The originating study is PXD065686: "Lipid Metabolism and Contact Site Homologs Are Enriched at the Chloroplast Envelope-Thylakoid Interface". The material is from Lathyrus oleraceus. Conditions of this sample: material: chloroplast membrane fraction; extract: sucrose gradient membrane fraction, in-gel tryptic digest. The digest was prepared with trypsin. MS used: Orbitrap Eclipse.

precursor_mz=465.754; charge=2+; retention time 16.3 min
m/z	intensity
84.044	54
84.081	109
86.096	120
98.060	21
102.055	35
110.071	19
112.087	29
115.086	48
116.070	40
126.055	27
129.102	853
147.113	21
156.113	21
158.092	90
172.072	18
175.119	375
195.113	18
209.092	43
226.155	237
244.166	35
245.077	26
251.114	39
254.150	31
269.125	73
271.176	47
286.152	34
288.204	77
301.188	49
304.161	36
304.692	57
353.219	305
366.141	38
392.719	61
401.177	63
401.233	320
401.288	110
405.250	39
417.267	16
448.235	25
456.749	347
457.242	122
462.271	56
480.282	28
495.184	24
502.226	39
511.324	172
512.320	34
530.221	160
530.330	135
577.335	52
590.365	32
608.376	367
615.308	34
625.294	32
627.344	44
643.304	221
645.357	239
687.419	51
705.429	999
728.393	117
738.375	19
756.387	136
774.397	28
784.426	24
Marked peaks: 175.119 [y1]; 288.204 [y2]; 401.288 [y3]; 530.330 [y4]; 645.357 [y5]; 401.233 [y6^2]; 286.152 [b2]; 401.177 [b3]; 530.221 [b4]; 643.304 [b5]; 756.387 [b6]; 158.092 [y1-NH3]; 271.176 [y2-NH3]; 512.320 [y4-H2O]; 627.344 [y5-H2O]; 784.426 [y6-NH3]; 392.719 [y6-NH3^2]; 269.125 [b2-NH3]; 625.294 [b5-H2O]; 738.375 [b6-H2O]; 102.055 [a1]; 502.226 [a4]; 615.308 [a5]; 728.393 [a6]; 456.749 [precursor-H2O^2]; 457.242 [precursor-NH3^2]; 245.077 [int(DE)]; 84.044 [imm(E-H2O)]; 86.096 [imm(L/I)]; 112.087 [imm(R-NH3)]
Peptide: ERDELLR - 0.99
Intensity explained: 45% | Bonds covered: 6 of 6 | Protein: Peptidoglycan binding-like domain-containing protein (KIW84_063795, A0A9D4WB05) | Taxon: Pisum sativum